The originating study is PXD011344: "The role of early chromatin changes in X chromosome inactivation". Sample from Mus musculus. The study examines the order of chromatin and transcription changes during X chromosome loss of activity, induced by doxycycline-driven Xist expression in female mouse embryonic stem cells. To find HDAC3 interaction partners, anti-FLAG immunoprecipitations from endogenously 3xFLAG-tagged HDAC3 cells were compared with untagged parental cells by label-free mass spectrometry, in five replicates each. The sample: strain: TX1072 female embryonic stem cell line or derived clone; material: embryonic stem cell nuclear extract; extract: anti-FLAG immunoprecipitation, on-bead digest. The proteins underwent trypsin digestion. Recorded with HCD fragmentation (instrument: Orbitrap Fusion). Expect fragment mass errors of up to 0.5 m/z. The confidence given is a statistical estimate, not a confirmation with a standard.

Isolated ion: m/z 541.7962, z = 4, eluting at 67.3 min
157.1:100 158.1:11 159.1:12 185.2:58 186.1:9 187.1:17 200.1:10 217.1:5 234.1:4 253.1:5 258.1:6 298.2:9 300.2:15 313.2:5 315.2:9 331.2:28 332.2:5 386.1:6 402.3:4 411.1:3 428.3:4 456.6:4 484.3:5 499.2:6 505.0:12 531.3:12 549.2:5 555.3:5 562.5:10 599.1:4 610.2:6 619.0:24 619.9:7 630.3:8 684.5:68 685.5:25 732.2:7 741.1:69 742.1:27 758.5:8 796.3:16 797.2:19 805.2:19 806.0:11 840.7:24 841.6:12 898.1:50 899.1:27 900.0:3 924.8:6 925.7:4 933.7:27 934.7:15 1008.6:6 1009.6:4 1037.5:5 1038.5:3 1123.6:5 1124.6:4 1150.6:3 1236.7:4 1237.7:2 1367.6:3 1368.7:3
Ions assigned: 157.1 is a2 | 741.1 is y13 2+ | 684.5 is y12 2+ | 185.2 is b2 | 898.1 is y16 2+ | 331.2 is y3 | 933.7 is y17 2+ | 840.7 is y15 2+ | 619.0 is y11 2+ | 805.2 is y14 2+ | 796.3 is b8 | 505.0 is y9 2+ | 562.5 is y10 2+ | 298.2 is b3 | 758.5 is y7 | 630.3 is y6 | 499.2 is y5-NH3 | 1008.6 is y9 | 555.3 is b6 | 313.2 is y3-H2O | 217.1 is y2-NH3 | 484.3 is b5 | 1123.6 is y10 | 1037.5 is y19-H2O 2+ | 599.1 is y16 3+ | 402.3 is y4 | 1236.7 is y11 | 234.1 is y2 | 1009.6 is y9 13C | 1124.6 is y10 13C | 1367.6 is y12 | 1368.7 is y12 13C | 1237.7 is y11 13C
Top hit: ALLADAQIMLDHLKNNAPSK isolated at M+1
Assignment confidence: fairly confident
Also possible: M(ox)HTAVKLNEVIVNKSHEAK (doubtful)
Mods: none
Chemical formula: C94H159N27O29S
Monoisotopic mass: 2162.1518 Da
Precursor neutral mass: 2163.156 Da (M+1 peak)